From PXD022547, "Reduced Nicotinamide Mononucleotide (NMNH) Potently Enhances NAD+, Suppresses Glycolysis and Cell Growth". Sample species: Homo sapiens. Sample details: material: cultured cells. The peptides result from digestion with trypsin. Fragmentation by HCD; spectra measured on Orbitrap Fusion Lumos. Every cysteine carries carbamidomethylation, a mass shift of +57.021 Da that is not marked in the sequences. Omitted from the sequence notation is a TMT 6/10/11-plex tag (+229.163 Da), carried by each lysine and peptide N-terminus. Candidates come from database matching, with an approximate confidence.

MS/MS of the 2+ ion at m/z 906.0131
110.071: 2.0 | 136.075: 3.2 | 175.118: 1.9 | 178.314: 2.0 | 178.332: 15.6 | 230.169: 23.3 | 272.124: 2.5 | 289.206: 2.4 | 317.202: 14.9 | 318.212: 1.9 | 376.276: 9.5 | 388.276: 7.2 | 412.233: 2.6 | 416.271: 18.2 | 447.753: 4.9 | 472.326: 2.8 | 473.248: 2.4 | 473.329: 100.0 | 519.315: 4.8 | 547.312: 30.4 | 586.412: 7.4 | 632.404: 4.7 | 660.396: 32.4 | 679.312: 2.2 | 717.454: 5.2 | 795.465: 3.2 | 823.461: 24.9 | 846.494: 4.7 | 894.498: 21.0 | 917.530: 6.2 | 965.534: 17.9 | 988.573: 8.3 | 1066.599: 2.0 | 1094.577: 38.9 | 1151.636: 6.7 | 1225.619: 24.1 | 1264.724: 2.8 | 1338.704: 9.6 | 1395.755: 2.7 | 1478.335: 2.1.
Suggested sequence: SVMLYAAEMIPK
Certainty: 99%
Mods: only the fixed ones
Monoisotopic mass: 1810.0138 Da
Error: -1.2 ppm
Intensity explained: 91%
Observed mass: 1810.012 Da
Residues the ladder does not order: none
Assignments:
110.071: 2.0 (?) | 136.075: 3.2 (immonium Y) | 175.118: 1.9 (?) | 178.314: 2.0 (?) | 178.332: 15.6 (?) | 230.169: 23.3 (whole tag) | 272.124: 2.5 (int(AAE)) | 289.206: 2.4 (a1) | 317.202: 14.9 (b1) | 318.212: 1.9 (?) | 376.276: 9.5 (y1) | 388.276: 7.2 (a2) | 412.233: 2.6 (?) | 416.271: 18.2 (b2) | 447.753: 4.9 (?) | 472.326: 2.8 (?) | 473.248: 2.4 (?) | 473.329: 100.0 (y2) | 519.315: 4.8 (a3) | 547.312: 30.4 (b3) | 586.412: 7.4 (y3) | 632.404: 4.7 (a4) | 660.396: 32.4 (b4) | 679.312: 2.2 (?) | 717.454: 5.2 (y4) | 795.465: 3.2 (a5) | 823.461: 24.9 (b5) | 846.494: 4.7 (y5) | 894.498: 21.0 (b6) | 917.530: 6.2 (y6) | 965.534: 17.9 (b7) | 988.573: 8.3 (y7) | 1066.599: 2.0 (?) | 1094.577: 38.9 (b8) | 1151.636: 6.7 (y8) | 1225.619: 24.1 (b9) | 1264.724: 2.8 (y9) | 1338.704: 9.6 (b10) | 1395.755: 2.7 (y10) | 1478.335: 2.1 (?).